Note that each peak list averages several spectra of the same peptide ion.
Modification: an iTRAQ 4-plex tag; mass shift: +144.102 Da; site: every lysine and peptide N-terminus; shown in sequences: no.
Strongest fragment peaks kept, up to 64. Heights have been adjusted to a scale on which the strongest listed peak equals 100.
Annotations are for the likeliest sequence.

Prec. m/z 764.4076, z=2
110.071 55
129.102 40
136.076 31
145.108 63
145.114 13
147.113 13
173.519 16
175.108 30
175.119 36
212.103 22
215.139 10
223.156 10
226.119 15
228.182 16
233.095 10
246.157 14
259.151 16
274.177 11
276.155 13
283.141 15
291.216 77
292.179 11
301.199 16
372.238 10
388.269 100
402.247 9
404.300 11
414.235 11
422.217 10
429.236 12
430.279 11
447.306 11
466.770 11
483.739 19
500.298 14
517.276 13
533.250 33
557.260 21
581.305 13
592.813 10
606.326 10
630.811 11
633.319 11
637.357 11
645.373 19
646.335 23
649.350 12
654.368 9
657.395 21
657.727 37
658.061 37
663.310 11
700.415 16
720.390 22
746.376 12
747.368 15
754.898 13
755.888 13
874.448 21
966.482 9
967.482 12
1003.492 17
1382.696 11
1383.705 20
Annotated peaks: 110.071 -> Imm-H, 145.108 -> intact tag, 276.155 -> b1, 291.216 -> y1, 388.269 -> y2, 533.250 -> b3, 646.335 -> b4, 654.368 -> y4, 755.888 -> precursor-NH3^2+, 874.448 -> b6, 1003.492 -> b7
Proposed sequence: MQEIIDEHPK
Confidence: 0.99
Alternative assignments: none close
Formula: C61[13C]6H110N16[15N]2O20S; Theoretical neutral mass: 1526.8006 Da; Bonds covered: 7 of 9

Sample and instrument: The sample was obtained from Plasmodium falciparum. Fragmentation was carried out by HCD.